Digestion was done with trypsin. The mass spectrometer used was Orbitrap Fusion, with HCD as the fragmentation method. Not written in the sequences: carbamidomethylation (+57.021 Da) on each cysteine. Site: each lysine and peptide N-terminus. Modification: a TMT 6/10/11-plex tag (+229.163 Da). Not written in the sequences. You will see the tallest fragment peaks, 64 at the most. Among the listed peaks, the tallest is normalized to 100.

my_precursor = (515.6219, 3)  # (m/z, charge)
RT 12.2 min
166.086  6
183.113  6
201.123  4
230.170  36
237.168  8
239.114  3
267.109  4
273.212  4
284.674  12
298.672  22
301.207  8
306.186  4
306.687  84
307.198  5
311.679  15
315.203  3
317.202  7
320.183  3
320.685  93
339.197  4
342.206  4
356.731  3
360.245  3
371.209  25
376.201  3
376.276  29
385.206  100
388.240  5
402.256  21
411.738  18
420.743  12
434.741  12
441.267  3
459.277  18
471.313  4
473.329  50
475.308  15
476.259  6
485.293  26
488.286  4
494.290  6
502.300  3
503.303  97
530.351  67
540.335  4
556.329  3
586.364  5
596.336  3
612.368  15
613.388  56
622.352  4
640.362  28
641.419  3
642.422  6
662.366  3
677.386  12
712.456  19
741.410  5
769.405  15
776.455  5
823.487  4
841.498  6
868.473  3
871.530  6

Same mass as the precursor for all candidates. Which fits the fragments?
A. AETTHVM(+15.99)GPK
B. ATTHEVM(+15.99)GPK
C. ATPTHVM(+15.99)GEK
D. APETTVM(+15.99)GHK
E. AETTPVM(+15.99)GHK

B, that is, ATTHEVM(+15.99)GPK.

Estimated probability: 0.99
Fragment annotation:
385.21	b5^2
503.30	b3
320.69	b4^2
530.35	y3
613.39	y4-64
473.33	y2
230.17	tag ion
376.28	y1
640.36	b4
485.29	b3-18
402.26	b2
712.46	y5-64
612.37	a4
475.31	a3
311.68	b4-18^2
769.41	b5
434.74	b6^2
677.39	y4
237.17	y2^2
301.21	b1
494.29	precursor-64^3
841.50	y6-64
741.41	a5
307.20	y4-64^2
776.46	y5
622.35	b4-18
273.21	a1
267.11	int(HE)
339.20	y4^2
376.20	b5-18^2
239.11	int(TH)
868.47	b6